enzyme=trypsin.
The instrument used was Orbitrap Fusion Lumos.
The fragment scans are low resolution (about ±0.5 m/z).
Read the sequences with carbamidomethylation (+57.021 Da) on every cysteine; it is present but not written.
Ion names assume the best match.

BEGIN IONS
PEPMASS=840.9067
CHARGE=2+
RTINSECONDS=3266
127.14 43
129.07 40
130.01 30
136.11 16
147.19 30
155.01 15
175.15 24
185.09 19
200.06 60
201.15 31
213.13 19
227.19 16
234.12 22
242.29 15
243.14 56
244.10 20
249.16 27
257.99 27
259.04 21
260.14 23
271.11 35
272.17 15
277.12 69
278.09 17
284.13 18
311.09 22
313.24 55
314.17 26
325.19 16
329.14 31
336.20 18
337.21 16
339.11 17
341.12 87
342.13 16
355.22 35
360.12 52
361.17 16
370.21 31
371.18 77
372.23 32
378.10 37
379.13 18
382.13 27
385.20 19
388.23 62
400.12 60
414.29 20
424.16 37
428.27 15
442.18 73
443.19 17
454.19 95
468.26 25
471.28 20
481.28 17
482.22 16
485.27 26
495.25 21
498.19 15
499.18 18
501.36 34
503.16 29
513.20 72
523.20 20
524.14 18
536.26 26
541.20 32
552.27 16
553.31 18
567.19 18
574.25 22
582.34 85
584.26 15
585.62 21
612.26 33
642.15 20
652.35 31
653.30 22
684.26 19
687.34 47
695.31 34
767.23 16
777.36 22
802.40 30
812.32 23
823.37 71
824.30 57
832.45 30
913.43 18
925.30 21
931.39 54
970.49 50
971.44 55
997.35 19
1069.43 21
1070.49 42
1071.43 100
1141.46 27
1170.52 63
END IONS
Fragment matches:
129.07  y(1)-H2O
136.11  imm. Y
147.19  y(1)
234.12  y(2)
249.16  a(2)
277.12  b(2)
360.12  b(3)-H2O
361.17  b(3)-H2O isotope
371.18  y(3)
378.10  b(3)
442.18  y(4)
443.19  y(4) isotope
513.20  a(4)
523.20  b(4)-H2O
541.20  b(4)
584.26  a(5)
612.26  b(5)
652.35  y(6)
823.37  y(8)
970.49  y(9)
1069.43  y(10)
Top candidate: M[Oxidation]ETYAVFGNPIAHSK
Reliability: firm
PTMs: oxidation on M1
Precursor mass error: +0.7 ppm
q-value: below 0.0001
Residues whose order the peaks leave open: M1-E2, G8-N9, P10-I11